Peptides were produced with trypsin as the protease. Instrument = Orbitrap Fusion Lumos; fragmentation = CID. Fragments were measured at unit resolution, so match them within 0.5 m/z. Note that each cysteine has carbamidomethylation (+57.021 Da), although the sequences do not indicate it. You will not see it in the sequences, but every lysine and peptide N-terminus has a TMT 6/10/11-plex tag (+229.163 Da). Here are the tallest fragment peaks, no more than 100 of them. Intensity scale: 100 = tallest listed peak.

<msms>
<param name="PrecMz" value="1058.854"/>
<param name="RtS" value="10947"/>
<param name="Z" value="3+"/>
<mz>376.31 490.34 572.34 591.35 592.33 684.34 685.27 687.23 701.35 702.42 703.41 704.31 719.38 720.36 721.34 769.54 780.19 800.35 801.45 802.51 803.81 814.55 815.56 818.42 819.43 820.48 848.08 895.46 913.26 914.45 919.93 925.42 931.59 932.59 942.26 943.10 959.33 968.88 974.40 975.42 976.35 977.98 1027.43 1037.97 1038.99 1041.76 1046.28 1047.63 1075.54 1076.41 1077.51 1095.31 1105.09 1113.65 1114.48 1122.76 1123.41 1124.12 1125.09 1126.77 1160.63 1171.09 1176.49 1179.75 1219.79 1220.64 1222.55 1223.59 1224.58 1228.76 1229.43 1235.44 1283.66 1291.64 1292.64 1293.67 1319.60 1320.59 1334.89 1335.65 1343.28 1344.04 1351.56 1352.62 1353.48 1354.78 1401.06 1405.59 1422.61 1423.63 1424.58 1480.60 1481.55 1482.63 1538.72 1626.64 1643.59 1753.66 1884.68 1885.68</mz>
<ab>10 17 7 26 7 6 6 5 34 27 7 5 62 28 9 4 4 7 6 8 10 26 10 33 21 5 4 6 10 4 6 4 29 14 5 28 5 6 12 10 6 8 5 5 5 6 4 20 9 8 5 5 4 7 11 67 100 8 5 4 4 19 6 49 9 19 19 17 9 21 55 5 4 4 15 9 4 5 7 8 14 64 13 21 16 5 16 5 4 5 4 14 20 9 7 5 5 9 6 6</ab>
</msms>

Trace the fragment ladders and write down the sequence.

The precursor ion (m/z 1058.854, charge 3+) has a neutral mass of 3173.540 Da.

y ladder, read from the C-terminal end, beginning with water plus a proton (19.018):
y1 376.31: +357.29 = K(+229.16)
y2 490.34: +114.03 = N
y3 591.35: +101.01 = T
y4 719.38: +128.03 = Q
y5 818.42: +99.04 = V
y6 931.59: +113.17 = L/I
y8 1176.49: +244.90 = possibly M + N (order not shown)
y9 1291.64: +115.15 = D
y10 1422.61: +130.97 = M
Step from the final y ion to the whole peptide (MH+): 1751.94 = a gap, left open

Stepping through the b ions from the N-terminus, beginning from a proton (1.007):
b(n) 572.34: +571.33 = possibly R + W, after taking off the terminal +229.16 (order not shown)
b(n) 701.35: +129.01 = E
b(n) 814.55: +113.20 = L/I
b(n) 974.40: +159.85 = C(+57.02)
b(n) 1075.54: +101.14 = T
b(n) 1222.55: +147.01 = F
b(n) 1351.56: +129.01 = E
b(n) 1480.60: +129.04 = E

b 1480.60 plus y 1422.61 differs from the neutral mass plus two protons by 272.34 = a gap, left open

Putting the steps together: <gap 571.33>ELCTFEE<gap 272.34>MD<gap 244.90>LVQTNK. This is not a full sequence. Each L may be isoleucine.

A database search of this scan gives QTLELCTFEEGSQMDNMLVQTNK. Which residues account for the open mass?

571.33: [+229.1629]-QTL, 571.353 by calculation
272.34: GSQ, 272.112 by calculation
244.90: NM, 245.083 by calculation
Peptide mass: 3173.545 Da (calculated).

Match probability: 0.99
Fragment assignments: 376.31 y1; 490.34 y2; 572.34 b3; 591.35 y3; 592.33 y3 iso1; 684.34 b4-17; 701.35 b4; 719.38 y4; 720.36 y4 iso1; 769.54 b11^2; 803.81 b12-18^2; 814.55 b5; 815.56 b5 iso1; 818.42 y5; 848.08 y13^2; 931.59 y6; 932.59 y6 iso1; 974.40 b6; 1075.54 b7; 1113.65 b17-18^2; 1122.76 b17^2; 1176.49 y8; 1219.79 b19-18^2; 1222.55 b8; 1223.59 b8 iso1; 1228.76 b19^2 or y19-18^2; 1283.66 b20-18^2; 1291.64 y9; 1292.64 b20^2; 1343.28 b21^2; 1351.56 b9; 1422.61 y10; 1480.60 b10